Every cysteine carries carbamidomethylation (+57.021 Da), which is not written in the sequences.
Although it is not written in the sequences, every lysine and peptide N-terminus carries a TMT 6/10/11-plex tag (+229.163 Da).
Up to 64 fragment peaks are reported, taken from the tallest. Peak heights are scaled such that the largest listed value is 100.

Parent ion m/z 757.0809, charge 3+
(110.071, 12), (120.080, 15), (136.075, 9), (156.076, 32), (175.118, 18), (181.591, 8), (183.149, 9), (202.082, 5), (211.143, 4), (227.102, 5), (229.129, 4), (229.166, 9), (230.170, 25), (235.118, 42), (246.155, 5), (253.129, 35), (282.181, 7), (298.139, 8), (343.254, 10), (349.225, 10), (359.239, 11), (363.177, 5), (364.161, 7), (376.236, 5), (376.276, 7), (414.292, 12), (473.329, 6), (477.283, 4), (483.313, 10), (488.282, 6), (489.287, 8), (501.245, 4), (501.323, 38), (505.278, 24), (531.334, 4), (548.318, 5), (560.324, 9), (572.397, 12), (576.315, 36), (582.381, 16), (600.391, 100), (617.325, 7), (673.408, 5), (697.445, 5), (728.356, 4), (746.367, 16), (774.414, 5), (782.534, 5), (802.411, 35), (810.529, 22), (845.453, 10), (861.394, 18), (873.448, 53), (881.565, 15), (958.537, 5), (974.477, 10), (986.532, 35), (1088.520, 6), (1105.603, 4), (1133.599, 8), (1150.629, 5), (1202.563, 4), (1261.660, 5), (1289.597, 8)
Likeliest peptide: LASVPIAVSNNIDEEELAR (confidence 99%)
Chemical formula: C95[13C]4H166N25[15N]O34 | Calculated monoisotopic mass: 2268.2164 Da | Mass error: +2.0 ppm | Bonds covered: 18 of 18 | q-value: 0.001 | Specificity: one end was not made by the enzyme
Peak identities: y1+ = 175.118; y2-NH3+ = 229.129; whole tag = 230.170; y2+ = 246.155; internal PIA = 282.181; b1+ = 343.254; y3+ = 359.239; b2+ = 414.292; a3+ = 473.329; b3-H2O+ = 483.313; y4+ = 488.282; b3+ = 501.323; a4+ = 572.397; b4-H2O+ = 582.381; b4+ = 600.391; y5+ = 617.325; b5+ = 697.445; y6-H2O+ = 728.356; y6+ = 746.367; a6+ = 782.534; b6+ = 810.529; y7+ = 861.394; b7+ = 881.565; y8+ = 974.477; y9+ = 1088.520; y10+ = 1202.563; y11+ = 1289.597

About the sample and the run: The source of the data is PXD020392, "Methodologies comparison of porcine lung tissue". The sample was taken from Sus scrofa domesticus. Experimental condition: material: lung tissue; tmt mix: control and hydrogen sulfide inhalation lung samples; fraction: fraction 4. Proteolysis: trypsin. Instrument used: Orbitrap Fusion Lumos. Fragmentation used: HCD.